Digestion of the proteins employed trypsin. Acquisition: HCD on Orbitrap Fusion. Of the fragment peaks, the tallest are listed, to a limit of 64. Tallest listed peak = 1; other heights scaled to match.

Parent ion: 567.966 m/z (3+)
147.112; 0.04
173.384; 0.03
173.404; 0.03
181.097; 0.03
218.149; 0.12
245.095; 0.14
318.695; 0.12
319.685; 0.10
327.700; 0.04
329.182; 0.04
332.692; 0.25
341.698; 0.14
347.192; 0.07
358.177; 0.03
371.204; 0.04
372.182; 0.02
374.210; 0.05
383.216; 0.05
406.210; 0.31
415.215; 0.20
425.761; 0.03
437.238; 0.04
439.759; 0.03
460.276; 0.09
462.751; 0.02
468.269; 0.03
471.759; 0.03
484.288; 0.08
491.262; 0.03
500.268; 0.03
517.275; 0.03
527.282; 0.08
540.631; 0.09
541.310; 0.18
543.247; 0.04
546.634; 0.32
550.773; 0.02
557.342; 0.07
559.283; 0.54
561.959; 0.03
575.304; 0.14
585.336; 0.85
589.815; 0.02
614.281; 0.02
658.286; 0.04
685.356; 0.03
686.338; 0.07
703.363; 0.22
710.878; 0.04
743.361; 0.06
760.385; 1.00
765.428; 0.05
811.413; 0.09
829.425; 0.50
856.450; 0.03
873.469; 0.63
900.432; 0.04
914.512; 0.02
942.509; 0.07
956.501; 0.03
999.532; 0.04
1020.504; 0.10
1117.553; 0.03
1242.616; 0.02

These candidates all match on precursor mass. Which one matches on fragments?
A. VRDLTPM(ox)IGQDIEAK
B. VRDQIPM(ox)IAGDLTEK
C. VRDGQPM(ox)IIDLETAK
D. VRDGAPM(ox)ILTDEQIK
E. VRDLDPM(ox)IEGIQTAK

A
Tally of matched b and y ions: 23 for A, 3 for B, 3 for C, 5 for D and 5 for E.

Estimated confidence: 0.99
Identified fragments:
147.112,y1+
218.149,y2+
347.192,y3+
460.276,y4+
575.304,y5+
703.363,y6+
760.385,y7+
873.469,y8+
437.238,y8++
1020.504,y9+
1117.553,y10+
559.283,y10++
371.204,b3+
484.288,b4+
585.336,b5+
341.698,b6++
829.425,b7+
415.215,b7++
942.509,b8+
471.759,b8++
999.532,b9+
500.268,b9++
1242.616,b11+
329.182,y3-H2O+
685.356,y6-H2O+
686.338,y6-NH3+
743.361,y7-NH3+
372.182,y7-NH3++
856.450,y8-NH3+
956.501,y9-CH4SO+
527.282,y10-CH4SO++
550.773,y10-NH3++
332.692,b6-H2O++
765.428,b7-CH4SO+
811.413,b7-H2O+
406.210,b7-H2O++
462.751,b8-H2O++
491.262,b9-H2O++
557.342,a5+
914.512,a8+
546.634,p-CH4SO+++
561.959,p-H2O+++
245.095,internal PM(ox)
358.177,internal PM(ox)I
658.286,internal PM(ox)IGQD